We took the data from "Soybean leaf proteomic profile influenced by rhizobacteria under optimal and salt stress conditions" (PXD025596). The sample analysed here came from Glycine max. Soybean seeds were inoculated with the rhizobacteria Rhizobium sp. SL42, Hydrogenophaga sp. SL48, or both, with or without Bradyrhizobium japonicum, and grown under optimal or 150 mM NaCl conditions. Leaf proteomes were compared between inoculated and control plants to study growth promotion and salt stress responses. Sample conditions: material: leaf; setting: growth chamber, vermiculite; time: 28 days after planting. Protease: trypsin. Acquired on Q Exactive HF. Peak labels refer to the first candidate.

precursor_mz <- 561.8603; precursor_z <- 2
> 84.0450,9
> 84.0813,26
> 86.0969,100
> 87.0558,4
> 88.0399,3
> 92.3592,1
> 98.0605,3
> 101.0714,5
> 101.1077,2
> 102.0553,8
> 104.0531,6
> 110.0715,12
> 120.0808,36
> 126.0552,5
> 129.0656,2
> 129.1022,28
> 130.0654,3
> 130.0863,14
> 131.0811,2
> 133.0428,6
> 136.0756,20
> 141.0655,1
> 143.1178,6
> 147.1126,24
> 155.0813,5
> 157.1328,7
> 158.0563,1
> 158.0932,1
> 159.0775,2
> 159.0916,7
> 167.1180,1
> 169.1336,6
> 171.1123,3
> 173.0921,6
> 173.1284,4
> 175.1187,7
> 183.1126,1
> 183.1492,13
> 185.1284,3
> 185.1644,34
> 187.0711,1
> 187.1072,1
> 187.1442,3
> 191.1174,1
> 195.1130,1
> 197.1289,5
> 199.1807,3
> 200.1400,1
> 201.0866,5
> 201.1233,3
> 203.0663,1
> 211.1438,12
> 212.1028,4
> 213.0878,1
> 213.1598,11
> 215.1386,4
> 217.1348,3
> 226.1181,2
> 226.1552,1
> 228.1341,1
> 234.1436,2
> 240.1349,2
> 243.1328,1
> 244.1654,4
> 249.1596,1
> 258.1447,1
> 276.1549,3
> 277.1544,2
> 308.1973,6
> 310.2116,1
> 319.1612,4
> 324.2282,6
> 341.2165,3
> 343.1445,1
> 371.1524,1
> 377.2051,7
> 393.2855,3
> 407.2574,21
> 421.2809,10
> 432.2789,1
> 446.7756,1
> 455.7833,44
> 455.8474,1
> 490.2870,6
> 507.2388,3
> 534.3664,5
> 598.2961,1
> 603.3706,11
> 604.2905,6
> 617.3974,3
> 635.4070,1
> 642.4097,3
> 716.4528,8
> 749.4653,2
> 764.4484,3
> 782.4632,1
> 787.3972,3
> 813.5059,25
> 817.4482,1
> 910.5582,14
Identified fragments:
147.11 y1 +K
276.15 y2 +E
377.21 y3 +T
490.29 y4 +I
603.37 y5 +I
716.45 y6 +L
813.51 y7 +P
910.56 y8 +P
455.78 y8^2
213.16 b2 +LV
310.21 b3 +P
129.10 y1-18
130.09 y1-17
258.14 y2-18
446.78 y8-18^2
185.16 a2
167.12 int. PP-28
169.13 int. VP-28
183.15 int. PL-28
187.14 int. IT-28
195.11 int. PP
197.13 int. VP
211.14 int. PL
215.14 int. IT
308.20 int. PPL
324.23 int. PLI
421.28 int. PPLI
534.37 int. PPLII
635.41 int. PPLIIT
84.05 E-18 immonium
84.08 K-17 immonium
86.10 L/I immonium
101.11 K immonium
102.06 E immonium
Assignment: LVPPLIITEK (confidence 0.99)
Modifications: none
Formula: C54H95N11O14
Calculated mass: 1121.7060 Da
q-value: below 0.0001